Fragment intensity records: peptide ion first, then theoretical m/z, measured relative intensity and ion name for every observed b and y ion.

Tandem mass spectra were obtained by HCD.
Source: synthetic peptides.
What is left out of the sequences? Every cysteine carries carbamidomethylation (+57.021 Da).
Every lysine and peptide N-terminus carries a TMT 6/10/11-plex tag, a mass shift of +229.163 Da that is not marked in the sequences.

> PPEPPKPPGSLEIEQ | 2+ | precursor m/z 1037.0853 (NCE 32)
147.076 3 y1+
327.223 2 b1+
553.318 85 b3+
601.371 7 b7++
650.371 7 b4+
678.408 7 b9++
721.924 22 b10++
760.930 4 y12++
778.466 25 b11++
842.987 100 b12++
872.436 5 y8+
899.529 57 b13++
964.051 72 b14++
969.489 53 y9+
1104.682 37 b6+
1201.734 2 b7+
1326.747 3 y10+
1520.852 18 y12+
1746.948 3 y14+

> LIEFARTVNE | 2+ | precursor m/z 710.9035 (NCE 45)
148.060 6 y1+
262.103 18 y2+
343.254 100 b1+
361.172 2 y3+
456.338 47 b2+
480.297 13 b6++
530.821 4 b7++
580.355 1 b8++
585.381 99 b3+
618.321 6 y5+
689.358 10 y6+
732.449 49 b4+
803.486 24 b5+
836.426 19 y7+
965.469 6 y8+
1078.553 12 y9+

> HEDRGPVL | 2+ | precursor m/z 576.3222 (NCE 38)
132.102 10 y1+
328.223 11 y3+
367.229 44 b1+
384.204 63 b4++
385.245 10 y4+
412.714 25 b5++
461.241 18 b6++
496.272 48 b2+
510.775 48 b7++
541.346 100 y5+
611.299 77 b3+
656.373 58 y6+
767.400 14 b4+
785.415 44 y7+

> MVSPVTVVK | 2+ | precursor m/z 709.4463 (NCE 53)
361.211 100 b1+
376.276 27 y1+
460.279 32 b2+
475.344 13 y2+
547.311 25 b3+
574.413 4 y3+
644.364 2 b4+
675.460 4 y4+
743.432 4 b5+
844.480 2 b6+

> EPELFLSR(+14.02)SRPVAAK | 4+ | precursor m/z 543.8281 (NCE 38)
357.739 12 y5++
359.213 59 b1+
376.276 33 y1+
405.589 4 y9+++
435.790 3 y6++
443.284 4 y10+++
447.313 49 y2+
456.266 11 b2+
479.306 24 y7++
486.947 29 b10+++
492.307 2 y11+++
518.350 70 y3+
530.001 60 y12+++
552.321 4 b12+++
576.000 3 b13+++
585.308 100 b3+
605.367 96 y14+++
607.880 4 y9++
608.350 4 b8++
617.418 10 y4+
651.866 5 b9++
698.392 82 b4+
714.471 35 y5+
845.461 31 b5+
899.015 4 b14++
907.546 4 y14++
958.545 3 b6+

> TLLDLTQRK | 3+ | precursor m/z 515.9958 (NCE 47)
266.692 2 y2++
330.721 4 y3++
331.218 49 b1+
376.276 55 y1+
381.245 3 y4++
437.787 40 y5++
444.302 62 b2+
495.301 3 y6++
532.377 2 y2+
551.843 4 y7++
557.386 23 b3+
585.856 2 b8++
608.385 4 y8++
660.435 2 y3+
672.413 100 b4+
761.483 2 y4+
785.497 8 b5+
874.567 4 y5+
886.545 2 b6+
989.594 3 y6+
1102.678 2 y7+

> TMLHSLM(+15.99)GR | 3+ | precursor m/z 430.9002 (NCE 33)
175.119 8 y1+
232.140 6 y2+
246.634 1 y4++
331.218 12 b1+
356.704 30 b4++
358.679 10 y6++
379.176 7 y3+
400.220 24 b5++
456.762 1 b6++
462.258 62 b2+
492.260 9 y4+
530.280 2 b7++
558.791 1 b8++
575.342 100 b3+
579.292 33 y5+
712.401 2 b4+
716.351 4 y6+

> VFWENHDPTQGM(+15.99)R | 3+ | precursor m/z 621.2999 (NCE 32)
175.119 9 y1+
329.239 13 b1+
353.171 6 y6++
379.176 3 y3+
476.307 20 b2+
479.214 7 y8++
507.234 3 y4+
521.769 19 b6++
536.235 3 y9++
579.282 100 b7++
608.282 4 y5+
662.386 22 b3+
678.333 1 b9++
705.335 75 y6+
742.362 1 b10++
767.331 1 y12++
770.873 3 b11++
791.429 43 b4+
820.362 17 y7+
905.472 62 b5+
957.421 1 y8+
1042.531 3 b6+
1157.558 6 b7+

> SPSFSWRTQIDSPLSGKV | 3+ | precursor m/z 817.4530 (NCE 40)
317.202 100 b1+
475.344 14 y2+
501.287 18 b3+
516.300 51 y8++
532.366 33 y3+
539.288 12 b7++
619.398 50 y4+
648.355 27 b4+
653.841 7 b9++
732.482 10 y5+
735.387 34 b5+
767.896 69 b11++
829.534 41 y6+
916.567 54 y7+
921.467 9 b6+
1019.052 4 y16++
1031.593 15 y8+
1067.578 19 y17++
1144.677 4 y9+
1373.784 5 y11+
1534.785 9 b11+

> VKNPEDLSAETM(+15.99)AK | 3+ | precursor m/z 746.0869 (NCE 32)
329.239 3 b1+
343.752 3 b2++
348.202 3 y4++
376.276 12 y1+
400.773 13 b3++
447.313 18 y2+
513.821 18 b5++
571.335 100 b6++
594.348 7 y3+
627.877 28 b7++
671.393 37 b8++
686.497 3 b2+
695.396 12 y4+
706.911 28 b9++
771.432 32 b10++
800.539 5 b3+
821.956 13 b11++
824.439 8 y5+
895.476 8 y6+
930.992 2 b13++
954.511 3 y13++
982.508 7 y7+
1095.592 8 y8+
1141.662 5 b6+
1210.619 2 y9+
1254.746 3 b7+
1341.778 2 b8+
1541.858 2 b10+

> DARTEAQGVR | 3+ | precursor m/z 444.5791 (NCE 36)
175.119 55 y1+
274.187 3 y2+
286.671 10 b3++
331.209 16 y3+
337.195 2 b4++
345.197 51 b1+
401.716 9 b5++
416.234 8 b2+
437.235 10 b6++
458.752 2 y8++
459.267 14 y4+
494.270 100 y9++
501.264 14 b7++
529.775 34 b8++
530.305 33 y5+
579.309 10 b9++
659.347 13 y6+
760.395 17 y7+
1058.543 3 b8+